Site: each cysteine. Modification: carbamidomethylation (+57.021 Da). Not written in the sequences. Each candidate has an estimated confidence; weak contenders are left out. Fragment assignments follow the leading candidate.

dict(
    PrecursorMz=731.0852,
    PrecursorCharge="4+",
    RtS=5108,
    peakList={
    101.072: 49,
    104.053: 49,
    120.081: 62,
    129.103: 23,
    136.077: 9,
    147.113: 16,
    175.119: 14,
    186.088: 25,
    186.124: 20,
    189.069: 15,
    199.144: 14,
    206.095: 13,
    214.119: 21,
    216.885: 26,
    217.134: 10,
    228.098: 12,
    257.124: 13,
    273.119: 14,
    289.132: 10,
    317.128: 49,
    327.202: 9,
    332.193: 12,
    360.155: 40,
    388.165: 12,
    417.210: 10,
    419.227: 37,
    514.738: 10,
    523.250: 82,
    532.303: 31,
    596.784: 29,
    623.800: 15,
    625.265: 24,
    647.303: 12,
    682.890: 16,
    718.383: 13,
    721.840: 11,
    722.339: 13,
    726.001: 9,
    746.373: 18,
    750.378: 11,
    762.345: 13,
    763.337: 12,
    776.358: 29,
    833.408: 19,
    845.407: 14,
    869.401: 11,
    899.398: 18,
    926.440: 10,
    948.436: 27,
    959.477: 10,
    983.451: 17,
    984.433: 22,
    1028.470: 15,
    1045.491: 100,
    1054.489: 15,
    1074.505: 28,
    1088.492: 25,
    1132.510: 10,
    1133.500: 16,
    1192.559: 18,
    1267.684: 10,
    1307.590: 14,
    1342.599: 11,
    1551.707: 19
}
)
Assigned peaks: 147.113 -> y(1) +K, 718.383 -> y(6), 833.408 -> y(7) +D, 417.210 -> y(7) 2+, 948.436 -> y(8) +D, 1045.491 -> y(9) +P, 523.250 -> y(9) 2+, 1192.559 -> y(10) +F, 596.784 -> y(10) 2+, 1307.590 -> y(11) +D, 1551.707 -> y(13) +PF, 776.358 -> y(13) 2+, 1088.492 -> y(19) 2+, 726.001 -> y(19) 3+, 189.069 -> b(2) +MG, 317.128 -> b(3) +Q, 388.165 -> b(4) +A, 129.103 -> y(1)-H2O, 1028.470 -> y(9)-NH3, 514.738 -> y(9)-NH3 2+, 289.132 -> a(3), 186.088 -> internal GQ, 257.124 -> internal GQA, 360.155 -> internal PFD, 101.072 -> imm(Q), 104.053 -> imm(M), 120.081 -> imm(F)
Interpretation: MGQAGSTISNSHAQPFDFPDDNQNSKK - 90%
Error: +2.4 ppm | Share of listed intensity explained: 57% | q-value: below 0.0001 | Protein: Gap junction alpha-1 protein (GJA1, P17302) | Position in protein: 320-346 | Observed mass: 2920.312 Da | Residues whose order the peaks leave open: M1-G2, G5-I8, S9-Q14, P15-F16, N22-K26

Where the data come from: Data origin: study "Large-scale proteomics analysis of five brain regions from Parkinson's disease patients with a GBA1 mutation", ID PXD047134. The sample comes from Homo sapiens. Sample details: material: brain tissue; clinical group: idiopathic Parkinson's disease. For digestion, trypsin was used. Which instrument and fragmentation? Q Exactive HF and HCD.